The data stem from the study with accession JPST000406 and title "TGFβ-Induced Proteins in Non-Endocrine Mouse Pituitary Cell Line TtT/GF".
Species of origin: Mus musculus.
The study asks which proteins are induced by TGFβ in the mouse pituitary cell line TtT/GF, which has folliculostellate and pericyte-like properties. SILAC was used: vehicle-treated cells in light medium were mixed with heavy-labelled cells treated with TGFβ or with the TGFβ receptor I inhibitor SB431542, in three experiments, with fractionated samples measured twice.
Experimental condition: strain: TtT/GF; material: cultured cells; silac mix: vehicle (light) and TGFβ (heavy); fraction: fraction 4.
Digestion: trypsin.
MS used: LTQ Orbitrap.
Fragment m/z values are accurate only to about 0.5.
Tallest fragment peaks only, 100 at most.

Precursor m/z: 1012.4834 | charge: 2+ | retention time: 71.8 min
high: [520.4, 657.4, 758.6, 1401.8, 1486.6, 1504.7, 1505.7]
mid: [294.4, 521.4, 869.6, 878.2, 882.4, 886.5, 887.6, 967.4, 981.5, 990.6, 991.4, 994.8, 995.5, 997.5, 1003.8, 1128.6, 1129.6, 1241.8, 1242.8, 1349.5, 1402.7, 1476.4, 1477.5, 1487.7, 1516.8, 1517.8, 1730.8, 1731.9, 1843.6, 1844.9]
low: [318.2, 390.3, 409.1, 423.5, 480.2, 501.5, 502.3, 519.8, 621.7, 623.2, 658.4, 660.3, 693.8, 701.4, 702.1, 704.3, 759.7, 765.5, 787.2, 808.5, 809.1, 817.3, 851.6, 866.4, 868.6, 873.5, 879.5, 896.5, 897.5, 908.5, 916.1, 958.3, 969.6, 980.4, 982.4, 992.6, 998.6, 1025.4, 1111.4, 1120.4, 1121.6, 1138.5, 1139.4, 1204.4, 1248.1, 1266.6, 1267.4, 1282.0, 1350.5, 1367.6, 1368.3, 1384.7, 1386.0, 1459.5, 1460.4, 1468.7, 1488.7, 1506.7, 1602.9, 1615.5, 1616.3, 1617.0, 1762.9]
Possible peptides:
#1 TC[+57.0215]FVDC[+57.0215]LIEQTHPEIR[+6.0201] (confidence 99%)
Modified residues: carbamidomethylation on C2, carbamidomethylation on C6 and a heavy SILAC label on R16
Elemental formula: C80[13C]6H136N24O28S2
Monoisotopic mass: 2022.9599 Da
Precursor mass error: -3.8 ppm
Share of listed intensity explained: 67%
Cleavages seen: 11 of 15
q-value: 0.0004
Observed mass: 2022.952 Da
Residues the ladder does not order: T1-C2, I8-E9, P13-E14, I15-R16
Assigned peaks: 520.4 is y4, 1504.7 is b12, 1505.7 is b12 M+1, 758.6 is y6, 657.4 is y5, 1486.6 is b12-18, 1401.8 is y11, 886.5 is y7, 1003.8 is p-18^2, 1128.6 is y9, 1402.7 is y11 M+1, 1516.8 is y12, 991.4 is b8-18, 1129.6 is y9 M+1, 294.4 is y2, 1730.8 is b14, 1241.8 is y10, 997.5 is y8-18, 887.6 is y7 M+1, 521.4 is y4 M+1, 1731.9 is b14 M+1, 1517.8 is y12 M+1, 981.5 is a8, 658.4 is y5 M+1, 896.5 is b7, 409.1 is b3, 759.7 is y6 M+1, 623.2 is b5, 998.6 is y8-18 M+1, 1384.7 is y11-17, 1367.6 is b11, 1138.5 is b9, 808.5 is y13^2, 701.4 is y11^2, 1266.6 is b10, 897.5 is b7 M+1, 1762.9 is y14, 480.2 is a4